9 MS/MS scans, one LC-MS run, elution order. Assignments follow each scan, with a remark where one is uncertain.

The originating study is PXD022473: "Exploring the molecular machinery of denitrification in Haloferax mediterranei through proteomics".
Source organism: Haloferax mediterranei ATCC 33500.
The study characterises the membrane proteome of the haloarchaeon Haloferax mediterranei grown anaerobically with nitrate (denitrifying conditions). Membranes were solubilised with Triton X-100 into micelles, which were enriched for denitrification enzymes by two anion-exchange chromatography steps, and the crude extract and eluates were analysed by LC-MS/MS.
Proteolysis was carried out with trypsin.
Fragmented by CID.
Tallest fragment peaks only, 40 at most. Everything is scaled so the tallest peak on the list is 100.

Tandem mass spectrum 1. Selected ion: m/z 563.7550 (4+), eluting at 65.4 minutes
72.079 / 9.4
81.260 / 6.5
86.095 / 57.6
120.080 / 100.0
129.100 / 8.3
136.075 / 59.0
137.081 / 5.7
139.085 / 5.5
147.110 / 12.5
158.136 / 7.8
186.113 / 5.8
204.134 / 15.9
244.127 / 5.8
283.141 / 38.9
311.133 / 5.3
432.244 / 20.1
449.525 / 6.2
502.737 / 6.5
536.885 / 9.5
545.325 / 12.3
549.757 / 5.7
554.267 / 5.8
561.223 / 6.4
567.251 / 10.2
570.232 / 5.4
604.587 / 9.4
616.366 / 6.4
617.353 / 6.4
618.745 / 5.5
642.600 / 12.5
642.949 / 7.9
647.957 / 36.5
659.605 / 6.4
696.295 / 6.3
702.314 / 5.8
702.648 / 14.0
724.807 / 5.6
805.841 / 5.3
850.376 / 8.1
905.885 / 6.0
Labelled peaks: 147.110 = y1 +K, 204.134 = y2 +G, 432.244 = y4 +VE, 545.325 = y5 +I, 616.366 = y6 +A, 850.376 = y16(2+), 567.251 = y16(3+), 647.957 = y18(3+) +IE, 702.314 = y19(3+) +Y, 905.885 = y17-H2O(2+), 283.141 = a2, 72.079 = imm. V, 86.095 = imm. L/I, 120.080 = imm. F, 136.075 = imm. Y, 702.648 = y19(3+) iso1
Leading candidate: FYIEDKNDDGLGAC(+57.02)AIVEGK with a potassium ion in place of a proton (+37.956 Da) (unlocalised)
Match confidence: possible
Not ruled out: none close

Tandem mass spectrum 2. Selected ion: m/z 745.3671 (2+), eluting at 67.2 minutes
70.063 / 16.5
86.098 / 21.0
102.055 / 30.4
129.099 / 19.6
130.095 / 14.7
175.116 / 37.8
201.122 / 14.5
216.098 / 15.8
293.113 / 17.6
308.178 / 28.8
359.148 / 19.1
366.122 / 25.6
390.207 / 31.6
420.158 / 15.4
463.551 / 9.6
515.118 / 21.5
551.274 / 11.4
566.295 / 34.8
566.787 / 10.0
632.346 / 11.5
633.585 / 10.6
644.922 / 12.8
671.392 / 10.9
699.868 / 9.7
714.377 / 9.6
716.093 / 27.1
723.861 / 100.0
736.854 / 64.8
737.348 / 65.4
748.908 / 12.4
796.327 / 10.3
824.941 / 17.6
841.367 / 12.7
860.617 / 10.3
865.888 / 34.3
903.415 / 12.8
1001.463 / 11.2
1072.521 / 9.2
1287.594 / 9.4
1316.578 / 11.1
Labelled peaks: 175.116 = y1 +R, 390.207 = y3 +SQ, 632.346 = y5 +LE, 566.295 = y9(2+), 1001.463 = y8-NH3, 841.367 = b7-NH3, 736.854 = prec-NH3(2+), 86.098 = imm. L/I, 102.055 = imm. E
Leading candidate: (+43.01)-LSDLRDDLESQR
Match confidence: unlikely
Not ruled out: none close

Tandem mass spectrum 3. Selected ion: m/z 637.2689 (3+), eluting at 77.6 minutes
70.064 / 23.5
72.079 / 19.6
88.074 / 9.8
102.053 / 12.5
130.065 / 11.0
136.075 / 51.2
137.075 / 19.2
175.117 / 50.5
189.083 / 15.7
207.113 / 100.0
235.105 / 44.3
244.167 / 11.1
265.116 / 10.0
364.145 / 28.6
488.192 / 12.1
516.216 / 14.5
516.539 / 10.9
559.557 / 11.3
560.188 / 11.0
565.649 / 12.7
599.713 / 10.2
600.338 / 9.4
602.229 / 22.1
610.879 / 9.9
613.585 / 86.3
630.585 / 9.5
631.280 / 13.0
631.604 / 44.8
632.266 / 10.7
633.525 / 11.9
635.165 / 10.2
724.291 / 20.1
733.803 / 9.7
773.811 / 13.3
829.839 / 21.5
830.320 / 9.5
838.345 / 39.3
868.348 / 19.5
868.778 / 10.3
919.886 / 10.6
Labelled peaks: -
Leading candidate: no confident match

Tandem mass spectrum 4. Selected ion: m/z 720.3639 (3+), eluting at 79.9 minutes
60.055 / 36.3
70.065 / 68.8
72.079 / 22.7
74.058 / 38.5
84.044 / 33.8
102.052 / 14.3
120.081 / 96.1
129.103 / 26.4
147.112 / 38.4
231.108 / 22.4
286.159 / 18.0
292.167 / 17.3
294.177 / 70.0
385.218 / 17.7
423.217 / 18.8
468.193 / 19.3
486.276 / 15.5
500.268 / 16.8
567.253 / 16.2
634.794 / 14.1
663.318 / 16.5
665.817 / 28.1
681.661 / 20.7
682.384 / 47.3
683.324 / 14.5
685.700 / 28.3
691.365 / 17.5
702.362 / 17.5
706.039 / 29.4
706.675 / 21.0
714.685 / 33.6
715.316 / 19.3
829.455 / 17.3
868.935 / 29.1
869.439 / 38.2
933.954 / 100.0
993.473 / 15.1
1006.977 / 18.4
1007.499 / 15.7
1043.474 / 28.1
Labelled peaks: 147.112 = y1 +K, 294.177 = y2 +F, 423.217 = y3 +E, 1043.474 = y9, 665.817 = y12(2+) +TSV, 385.218 = b3 +RVE, 486.276 = b4 +T, 292.167 = b5(2+) +P, 682.384 = b6 +V, 829.455 = b7 +F, 868.935 = b16(2+), 1006.977 = b18(2+) +EF, 129.103 = y1-H2O, 993.473 = y18-NH3(2+), 120.081 = b2-NH3(2+), 500.268 = b9-H2O(2+), 714.685 = prec-NH3(3+), 70.065 = imm. P, 72.079 = imm. V, 84.044 = imm. E-H2O, 869.439 = b16(2+) iso1
Leading candidate: RVETPVFTSVGNVVNDEFK, carrying a sodium ion in place of a proton (+21.982 Da) at an undetermined site
Match confidence: probable
Not ruled out: none close

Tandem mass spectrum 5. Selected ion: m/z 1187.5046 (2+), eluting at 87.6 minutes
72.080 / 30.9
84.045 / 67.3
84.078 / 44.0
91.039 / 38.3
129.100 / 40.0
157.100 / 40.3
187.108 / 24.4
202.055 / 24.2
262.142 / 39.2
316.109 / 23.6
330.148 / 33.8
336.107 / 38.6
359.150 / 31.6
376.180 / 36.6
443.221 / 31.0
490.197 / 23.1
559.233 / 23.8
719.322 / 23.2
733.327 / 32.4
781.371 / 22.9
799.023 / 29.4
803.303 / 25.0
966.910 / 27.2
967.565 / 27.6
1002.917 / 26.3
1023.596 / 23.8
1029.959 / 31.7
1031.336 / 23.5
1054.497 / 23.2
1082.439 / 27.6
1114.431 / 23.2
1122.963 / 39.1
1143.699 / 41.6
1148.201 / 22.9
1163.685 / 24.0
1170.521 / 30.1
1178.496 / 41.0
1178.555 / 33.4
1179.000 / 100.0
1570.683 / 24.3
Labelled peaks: -
Leading candidate: none found

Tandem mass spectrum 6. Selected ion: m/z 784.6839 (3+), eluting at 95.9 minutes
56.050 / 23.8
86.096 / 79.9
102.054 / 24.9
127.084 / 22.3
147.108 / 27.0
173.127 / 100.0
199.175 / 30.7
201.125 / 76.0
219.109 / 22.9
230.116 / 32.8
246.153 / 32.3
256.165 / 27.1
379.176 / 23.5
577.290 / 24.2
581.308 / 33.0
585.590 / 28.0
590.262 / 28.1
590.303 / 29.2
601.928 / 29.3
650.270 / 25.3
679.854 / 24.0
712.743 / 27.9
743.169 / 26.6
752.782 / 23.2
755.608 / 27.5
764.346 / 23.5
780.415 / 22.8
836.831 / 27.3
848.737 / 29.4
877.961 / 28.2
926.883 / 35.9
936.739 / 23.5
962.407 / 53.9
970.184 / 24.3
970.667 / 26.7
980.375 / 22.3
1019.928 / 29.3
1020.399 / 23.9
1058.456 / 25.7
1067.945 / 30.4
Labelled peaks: 581.308 = y5, 962.407 = y8 +D(+37.96)EV, 926.883 = y16(2+), 1019.928 = y18(2+) +DA, 201.125 = b2 +SL, 1067.945 = y19-NH3(2+), 173.127 = a2, 86.096 = imm. L/I
Leading candidate: SLLDAAAVEFEDEDEVSVYGR with a potassium ion in place of a proton (+37.956 Da) (unlocalised)
Match confidence: unlikely
Not ruled out: none close

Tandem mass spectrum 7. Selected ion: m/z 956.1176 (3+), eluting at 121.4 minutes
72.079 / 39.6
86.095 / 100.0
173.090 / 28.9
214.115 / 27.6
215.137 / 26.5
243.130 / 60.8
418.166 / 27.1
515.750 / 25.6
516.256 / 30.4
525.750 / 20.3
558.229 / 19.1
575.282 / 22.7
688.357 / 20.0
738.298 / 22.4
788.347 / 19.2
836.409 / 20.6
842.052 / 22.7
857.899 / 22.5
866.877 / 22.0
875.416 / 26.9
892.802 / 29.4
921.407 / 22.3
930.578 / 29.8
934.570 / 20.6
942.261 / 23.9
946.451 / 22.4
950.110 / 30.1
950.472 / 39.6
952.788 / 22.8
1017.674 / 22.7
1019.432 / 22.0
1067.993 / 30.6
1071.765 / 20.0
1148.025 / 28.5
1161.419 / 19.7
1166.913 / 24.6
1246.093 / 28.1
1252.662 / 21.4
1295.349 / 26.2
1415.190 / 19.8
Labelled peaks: 575.282 = y5, 688.357 = y6 +L, 1148.025 = y20(2+), 243.130 = b2 +LE, 788.347 = b7, 866.877 = b15(2+), 215.137 = a2, 950.110 = prec-H2O(3+), 72.079 = imm. V, 86.095 = imm. L/I
Leading candidate: LETVESELHDIAVEEGEFLLAAEER and a calcium ion in place of two protons (+37.947 Da), position not fixed by the fragments
Match confidence: possible
Not ruled out: none close

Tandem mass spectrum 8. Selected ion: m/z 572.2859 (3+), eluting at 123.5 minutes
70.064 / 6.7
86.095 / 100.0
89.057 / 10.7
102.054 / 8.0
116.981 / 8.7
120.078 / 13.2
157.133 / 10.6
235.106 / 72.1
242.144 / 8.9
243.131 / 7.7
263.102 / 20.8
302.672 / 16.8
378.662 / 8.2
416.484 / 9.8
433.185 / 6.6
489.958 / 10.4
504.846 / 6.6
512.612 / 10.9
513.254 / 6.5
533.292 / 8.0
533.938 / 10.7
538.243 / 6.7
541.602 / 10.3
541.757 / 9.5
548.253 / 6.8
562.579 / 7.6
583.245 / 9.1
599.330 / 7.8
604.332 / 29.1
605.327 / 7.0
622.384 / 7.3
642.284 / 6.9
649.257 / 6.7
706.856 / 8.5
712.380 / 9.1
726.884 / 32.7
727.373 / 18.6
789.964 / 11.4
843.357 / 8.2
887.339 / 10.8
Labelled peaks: -
Leading candidate: not identified

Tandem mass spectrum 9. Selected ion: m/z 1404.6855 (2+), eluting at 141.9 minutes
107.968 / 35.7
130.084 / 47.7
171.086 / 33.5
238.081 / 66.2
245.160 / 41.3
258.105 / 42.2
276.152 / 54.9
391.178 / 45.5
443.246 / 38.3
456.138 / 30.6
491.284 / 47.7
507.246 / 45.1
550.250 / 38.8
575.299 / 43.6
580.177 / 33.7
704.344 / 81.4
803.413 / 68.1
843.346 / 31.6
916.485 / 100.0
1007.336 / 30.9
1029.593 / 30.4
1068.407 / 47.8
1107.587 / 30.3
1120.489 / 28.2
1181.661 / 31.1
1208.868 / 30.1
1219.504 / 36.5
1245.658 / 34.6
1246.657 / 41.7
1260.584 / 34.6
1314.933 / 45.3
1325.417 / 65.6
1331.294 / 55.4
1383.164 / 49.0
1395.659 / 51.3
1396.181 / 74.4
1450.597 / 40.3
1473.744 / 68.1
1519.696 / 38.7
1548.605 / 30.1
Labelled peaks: 276.152 = y2 +EK, 391.178 = y3 +D, 575.299 = y5 +AL, 704.344 = y6 +E, 803.413 = y7 +V, 916.485 = y8 +I, 1029.593 = y9 +L, 1245.658 = y11 +SE, 1473.744 = y13 +DI, 550.250 = b5, 1450.597 = b13, 130.084 = y1-NH3, 1219.504 = b11-NH3, 245.160 = a2, 1395.659 = prec-H2O(2+), 1396.181 = prec-NH3(2+), 443.246 = int ISEL, 1246.657 = y11 iso1
Leading candidate: K(+43.01)TGGYEDDLDVVDISELIVEALDEK
Match confidence: possible
Not ruled out: none close